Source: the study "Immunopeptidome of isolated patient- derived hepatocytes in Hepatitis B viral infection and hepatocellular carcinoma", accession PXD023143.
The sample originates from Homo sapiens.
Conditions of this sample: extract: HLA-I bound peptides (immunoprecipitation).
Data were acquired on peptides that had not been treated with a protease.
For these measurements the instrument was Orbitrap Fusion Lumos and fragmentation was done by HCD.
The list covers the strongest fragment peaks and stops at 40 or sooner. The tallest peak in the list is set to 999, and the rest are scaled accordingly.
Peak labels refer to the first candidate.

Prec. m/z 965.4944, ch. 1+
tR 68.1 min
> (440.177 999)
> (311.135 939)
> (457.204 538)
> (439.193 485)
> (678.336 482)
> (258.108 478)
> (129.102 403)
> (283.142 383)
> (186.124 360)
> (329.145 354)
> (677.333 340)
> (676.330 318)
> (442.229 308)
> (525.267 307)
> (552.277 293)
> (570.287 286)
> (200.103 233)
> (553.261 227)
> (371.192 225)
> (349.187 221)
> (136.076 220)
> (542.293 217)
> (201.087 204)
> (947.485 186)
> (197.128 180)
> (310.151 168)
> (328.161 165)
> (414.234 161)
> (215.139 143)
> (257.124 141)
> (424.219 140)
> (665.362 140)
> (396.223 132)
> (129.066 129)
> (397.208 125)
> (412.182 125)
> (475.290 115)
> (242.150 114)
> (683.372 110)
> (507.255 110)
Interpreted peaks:
  200.103 b2 +QA
  257.124 b3 +G
  328.161 b4 +A
  457.204 b5 +E
  570.287 b6 +I
  683.372 b7 +L
  310.151 b4-H2O
  311.135 b4-NH3
  439.193 b5-H2O
  440.177 b5-NH3
  552.277 b6-H2O
  553.261 b6-NH3
  665.362 b7-H2O
  542.293 a6
  947.485 parent-H2O
  129.066 internal AG
  197.128 internal LT-H2O
  201.087 internal AE
  215.139 internal LT
  258.108 internal GAE
  329.145 internal AGAE
  371.192 internal GAEI
  136.076 imm(Y)
First choice: QAGAEILTY
Reliability: leaning, 75%
Lower-ranked matches: QAQELLYT (doubtful, 20%)